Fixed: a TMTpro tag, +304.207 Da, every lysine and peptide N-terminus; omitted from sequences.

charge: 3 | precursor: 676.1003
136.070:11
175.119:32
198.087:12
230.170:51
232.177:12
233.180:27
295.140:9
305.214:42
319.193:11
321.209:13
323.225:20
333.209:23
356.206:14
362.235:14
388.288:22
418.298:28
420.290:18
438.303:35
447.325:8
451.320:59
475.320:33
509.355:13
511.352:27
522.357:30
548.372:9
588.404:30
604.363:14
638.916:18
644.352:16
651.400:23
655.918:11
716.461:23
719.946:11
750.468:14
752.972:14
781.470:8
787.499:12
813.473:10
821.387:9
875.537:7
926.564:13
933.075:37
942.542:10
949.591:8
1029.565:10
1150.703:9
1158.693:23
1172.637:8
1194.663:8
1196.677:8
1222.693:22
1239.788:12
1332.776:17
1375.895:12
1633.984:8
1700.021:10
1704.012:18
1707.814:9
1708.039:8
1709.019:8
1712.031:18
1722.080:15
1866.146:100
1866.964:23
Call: GLIQAGKVEAK, near certain
PTMs: only the fixed ones
Formula: C73[13C]21H163N17[15N]6O24
Calculated mass: 2025.2768 Da
Precursor error: +1.1 ppm
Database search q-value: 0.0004
Protein: Pyrroline-5-carboxylate reductase 3 (Pycr3, Q9DCC4)
Protein positions: 26-36
Order not shown by the fragments: G6-K7
Peak labels:
136.070:11 = ?
175.119:32 = ?
198.087:12 = ?
230.170:51 = ?
232.177:12 = ?
233.180:27 = ?
295.140:9 = ?
305.214:42 = intact tag
319.193:11 = ?
321.209:13 = ?
323.225:20 = ?
333.209:23 = ?
356.206:14 = ?
362.235:14 = b1
388.288:22 = ?
418.298:28 = ?
420.290:18 = ?
438.303:35 = ?
447.325:8 = a2
451.320:59 = y1
475.320:33 = b2
509.355:13 = ?
511.352:27 = ?
522.357:30 = y2
548.372:9 = ?
588.404:30 = b3
604.363:14 = ?
638.916:18 = b7^2+
644.352:16 = ?
651.400:23 = y3
655.918:11 = y7^2+
716.461:23 = b4
719.946:11 = y8^2+
750.468:14 = y4
752.972:14 = b9^2+
781.470:8 = ?
787.499:12 = b5
813.473:10 = ?
821.387:9 = ?
875.537:7 = ?
926.564:13 = ?
933.075:37 = ?
942.542:10 = ?
949.591:8 = ?
1029.565:10 = ?
1150.703:9 = ?
1158.693:23 = ?
1172.637:8 = ?
1194.663:8 = ?
1196.677:8 = ?
1222.693:22 = ?
1239.788:12 = y6
1332.776:17 = ?
1375.895:12 = b8
1633.984:8 = ?
1700.021:10 = ?
1704.012:18 = ?
1707.814:9 = ?
1708.039:8 = ?
1709.019:8 = ?
1712.031:18 = ?
1722.080:15 = ?
1866.146:100 = ?
1866.964:23 = ?

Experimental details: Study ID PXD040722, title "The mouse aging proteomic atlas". The analysed material came from Mus musculus. Proteolytic enzyme: trypsin. Which instrument? Orbitrap Fusion Lumos.